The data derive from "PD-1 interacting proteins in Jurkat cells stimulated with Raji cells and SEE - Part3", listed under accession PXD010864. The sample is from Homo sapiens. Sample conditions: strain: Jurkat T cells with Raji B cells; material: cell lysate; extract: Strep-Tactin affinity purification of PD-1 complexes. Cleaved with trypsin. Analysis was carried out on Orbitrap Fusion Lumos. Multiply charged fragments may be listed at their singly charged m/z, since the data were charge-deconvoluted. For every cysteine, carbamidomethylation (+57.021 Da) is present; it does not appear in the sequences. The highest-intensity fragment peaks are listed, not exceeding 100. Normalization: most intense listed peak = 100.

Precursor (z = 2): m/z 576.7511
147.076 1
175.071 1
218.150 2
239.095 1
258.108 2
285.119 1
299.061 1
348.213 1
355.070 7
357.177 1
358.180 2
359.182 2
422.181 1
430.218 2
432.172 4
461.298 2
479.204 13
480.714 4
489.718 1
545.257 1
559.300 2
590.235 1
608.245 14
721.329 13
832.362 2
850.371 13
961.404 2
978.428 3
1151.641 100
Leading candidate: SSQELEGSCR
Conf.: 99%
Other candidates: none in contention
Formula: C43H73N15O20S
Calculated mass: 1151.4877 Da
Precursor mass error: -0.0 ppm
Intensity explained: 37%
Bond coverage: 6 of 9
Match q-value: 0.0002
Neutral mass: 1151.488 Da
What each peak is: y3 (422.18); y4 (479.20); y5 (608.25); y6 (721.33); y7 (850.37); y8 (978.43); y8(2+) (489.72); b2 (175.07); b4 (432.17); b5 (545.26); y5-H2O (590.24); y7-H2O (832.36); y8-NH3 (961.40); y8-H2O(2+) (480.71); b3-H2O (285.12); a2 (147.08)